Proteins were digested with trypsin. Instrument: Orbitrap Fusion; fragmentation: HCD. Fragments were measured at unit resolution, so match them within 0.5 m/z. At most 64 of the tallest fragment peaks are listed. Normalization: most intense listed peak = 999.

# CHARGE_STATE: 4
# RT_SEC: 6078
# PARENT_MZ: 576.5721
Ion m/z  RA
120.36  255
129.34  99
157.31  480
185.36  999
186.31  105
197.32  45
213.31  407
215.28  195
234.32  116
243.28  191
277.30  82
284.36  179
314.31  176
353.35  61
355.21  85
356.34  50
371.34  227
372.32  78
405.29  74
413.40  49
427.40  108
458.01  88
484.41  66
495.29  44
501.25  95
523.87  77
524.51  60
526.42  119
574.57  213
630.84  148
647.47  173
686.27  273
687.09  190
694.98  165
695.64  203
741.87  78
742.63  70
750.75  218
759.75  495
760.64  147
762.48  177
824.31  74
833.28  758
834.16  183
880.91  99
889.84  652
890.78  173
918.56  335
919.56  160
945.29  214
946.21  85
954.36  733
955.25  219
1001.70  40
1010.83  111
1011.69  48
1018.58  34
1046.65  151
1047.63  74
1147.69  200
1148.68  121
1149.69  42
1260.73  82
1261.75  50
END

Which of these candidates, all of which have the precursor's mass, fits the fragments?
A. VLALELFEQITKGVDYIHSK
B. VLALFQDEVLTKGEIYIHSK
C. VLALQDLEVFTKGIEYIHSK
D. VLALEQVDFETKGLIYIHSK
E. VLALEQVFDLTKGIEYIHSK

VLALELFEQITKGVDYIHSK (A). Series b and y, matched ions: 22 for A, 13 for B, 11 for C, 14 for D and 12 for E.

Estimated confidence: firm, 99%
Labelled peaks:
* 234.32 = y2
* 371.34 = y3
* 484.41 = y4
* 647.47 = y5
* 762.48 = y6
* 918.56 = y8
* 1046.65 = y9
* 523.87 = y9²⁺
* 1147.69 = y10
* 574.57 = y10²⁺
* 1260.73 = y11
* 694.98 = y12²⁺
* 759.75 = y13²⁺
* 833.28 = y14²⁺
* 889.84 = y15²⁺
* 954.36 = y16²⁺
* 1010.83 = y17²⁺
* 213.31 = b2
* 284.36 = b3
* 526.42 = b5
* 353.35 = y3-H2O
* 750.75 = y13-H2O²⁺
* 945.29 = y16-H2O²⁺
* 1001.70 = y17-H2O²⁺
* 185.36 = a2
* 372.32 = y3 iso1
* 919.56 = y8 iso1
* 1047.63 = y9 iso1
* 1148.68 = y10 iso1
* 1261.75 = y11 iso1